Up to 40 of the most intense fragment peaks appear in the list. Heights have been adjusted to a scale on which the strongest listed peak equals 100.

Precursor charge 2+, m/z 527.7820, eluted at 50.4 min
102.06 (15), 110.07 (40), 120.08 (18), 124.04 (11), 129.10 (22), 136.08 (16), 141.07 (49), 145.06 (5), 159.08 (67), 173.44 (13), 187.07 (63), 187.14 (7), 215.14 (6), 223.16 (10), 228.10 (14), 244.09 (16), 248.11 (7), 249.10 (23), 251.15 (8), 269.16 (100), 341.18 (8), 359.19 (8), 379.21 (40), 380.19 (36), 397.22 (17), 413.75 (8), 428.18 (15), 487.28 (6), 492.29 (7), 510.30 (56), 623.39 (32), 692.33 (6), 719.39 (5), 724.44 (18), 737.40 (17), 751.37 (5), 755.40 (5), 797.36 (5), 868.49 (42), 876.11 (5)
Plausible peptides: {"GEGSTILQHI": "99%"}
Modified residues: none; Chemical formula: C45H75N13O16; Calculated mass: 1053.5455 Da; Share of listed intensity explained: 68%; Bond coverage: 7 of 9; Species: Homo sapiens; Precursor neutral mass: 1053.549 Da
Identified fragments: y2 269.16; y3 397.22; y4 510.30; y5 623.39; y6 724.44; y8 868.49; b2 187.07; b3 244.09; y2-H2O 251.15; y3-H2O 379.21; y3-NH3 380.19; y4-H2O 492.29; a2 159.08; int. GS 145.06; int. TI-CO 187.14; int. TI 215.14; int. GSTI 359.19; E immonium 102.06; H immonium 110.07

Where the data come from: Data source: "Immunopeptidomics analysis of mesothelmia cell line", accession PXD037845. The biological source of the sample is Homo sapiens. Cryomilled cells lysed in IGEPAL buffer; HLA-I complexes captured with W6/32 antibody, eluted with 10% acetic acid, RP-HPLC fractionated into 48 fractions concatenated to 10; nanoLC C18 Orbitrap Fusion DDA, HCD, no enzyme. Protease treatment was omitted before the peptides were measured. Measurements were performed with Orbitrap Fusion as the instrument.